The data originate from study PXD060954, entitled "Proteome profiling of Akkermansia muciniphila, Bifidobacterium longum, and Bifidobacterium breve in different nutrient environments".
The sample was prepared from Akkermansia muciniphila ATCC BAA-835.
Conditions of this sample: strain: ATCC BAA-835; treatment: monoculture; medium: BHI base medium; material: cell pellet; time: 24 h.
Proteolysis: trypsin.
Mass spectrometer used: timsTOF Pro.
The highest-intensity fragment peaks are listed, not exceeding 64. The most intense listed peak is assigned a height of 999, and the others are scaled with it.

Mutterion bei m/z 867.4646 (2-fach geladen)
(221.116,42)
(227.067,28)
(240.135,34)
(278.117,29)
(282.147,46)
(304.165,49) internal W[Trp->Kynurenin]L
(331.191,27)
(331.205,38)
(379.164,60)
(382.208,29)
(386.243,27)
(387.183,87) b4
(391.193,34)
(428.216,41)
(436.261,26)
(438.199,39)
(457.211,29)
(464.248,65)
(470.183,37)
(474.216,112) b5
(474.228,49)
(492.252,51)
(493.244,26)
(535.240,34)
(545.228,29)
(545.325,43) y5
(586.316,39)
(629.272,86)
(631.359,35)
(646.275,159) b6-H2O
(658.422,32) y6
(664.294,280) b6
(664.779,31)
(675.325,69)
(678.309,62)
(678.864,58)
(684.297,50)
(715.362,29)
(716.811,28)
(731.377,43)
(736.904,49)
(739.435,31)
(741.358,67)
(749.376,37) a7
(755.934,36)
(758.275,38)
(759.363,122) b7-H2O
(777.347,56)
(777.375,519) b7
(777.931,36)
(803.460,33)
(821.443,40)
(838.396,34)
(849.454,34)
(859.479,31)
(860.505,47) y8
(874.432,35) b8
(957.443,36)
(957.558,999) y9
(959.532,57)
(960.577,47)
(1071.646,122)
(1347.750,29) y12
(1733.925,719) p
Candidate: EGVTSW[Trp->Kynurenin]LPTTLTLSPK
Chance of being right: 40%